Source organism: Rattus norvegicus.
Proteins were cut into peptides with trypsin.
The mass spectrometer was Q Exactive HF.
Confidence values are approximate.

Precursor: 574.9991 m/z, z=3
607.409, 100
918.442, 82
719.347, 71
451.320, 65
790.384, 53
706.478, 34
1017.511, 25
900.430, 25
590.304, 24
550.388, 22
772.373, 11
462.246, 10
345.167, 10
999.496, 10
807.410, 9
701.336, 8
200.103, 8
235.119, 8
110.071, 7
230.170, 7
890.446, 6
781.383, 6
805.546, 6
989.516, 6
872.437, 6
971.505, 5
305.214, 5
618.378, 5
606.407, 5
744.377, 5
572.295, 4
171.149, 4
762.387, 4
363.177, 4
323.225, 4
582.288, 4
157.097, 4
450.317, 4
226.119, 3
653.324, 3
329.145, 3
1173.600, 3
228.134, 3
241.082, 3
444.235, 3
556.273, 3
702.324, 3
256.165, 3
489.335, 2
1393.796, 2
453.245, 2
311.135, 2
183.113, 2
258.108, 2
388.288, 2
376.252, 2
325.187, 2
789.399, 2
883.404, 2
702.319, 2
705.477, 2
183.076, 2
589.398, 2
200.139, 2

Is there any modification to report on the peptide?
Yes, specifically a TMTpro tag on K13.

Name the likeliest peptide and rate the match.
HPQVQEAQVVGVK(tmtpro)
How sure: very strong, 99%
Other possibilities: none

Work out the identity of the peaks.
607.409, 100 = y3
918.442, 82 = b8
719.347, 71 = b6
451.320, 65 = y1
790.384, 53 = b7
706.478, 34 = y4
1017.511, 25 = b9
900.430, 25 = b8-H2O
590.304, 24 = b5
550.388, 22 = y2
772.373, 11 = b7-H2O
462.246, 10 = b4
345.167, 10 = b3-H2O
999.496, 10 = b9-H2O
807.410, 9 = none
701.336, 8 = b6-H2O
200.103, 8 = internal AQ
235.119, 8 = b2
110.071, 7 = H immonium
230.170, 7 = none
890.446, 6 = a8
781.383, 6 = none
805.546, 6 = y5
989.516, 6 = a9
872.437, 6 = none
971.505, 5 = none
305.214, 5 = tag ion
618.378, 5 = none
606.407, 5 = none
744.377, 5 = none
572.295, 4 = b5-H2O
171.149, 4 = none
762.387, 4 = a7
363.177, 4 = b3
323.225, 4 = none
582.288, 4 = internal PQVQE
157.097, 4 = internal VG
450.317, 4 = none
226.119, 3 = internal PQ
653.324, 3 = internal PQVQEA
329.145, 3 = internal QEA
1173.600, 3 = b11
228.134, 3 = internal QV
241.082, 3 = none
444.235, 3 = b4-H2O
556.273, 3 = none
702.324, 3 = none
256.165, 3 = internal VVG
489.335, 2 = none
1393.796, 2 = none
453.245, 2 = internal PQVQ
311.135, 2 = internal QEA-H2O
183.113, 2 = none
258.108, 2 = internal QE
388.288, 2 = none
376.252, 2 = none
325.187, 2 = internal PQV
789.399, 2 = none
883.404, 2 = none
702.319, 2 = b6-NH3
705.477, 2 = none
183.076, 2 = none
589.398, 2 = y3-H2O
200.139, 2 = internal QV-CO

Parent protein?
Medium-chain acyl-CoA ligase ACSF2, mitochondrial (Acsf2, Q499N5), residues 532 to 544 (other genes whose proteins hold it: 1).

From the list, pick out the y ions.
y1, y2, y3, y4 and y5.

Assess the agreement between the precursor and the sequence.
Compared with the calculated m/z (574.9989), the error amounts to +0.3 ppm.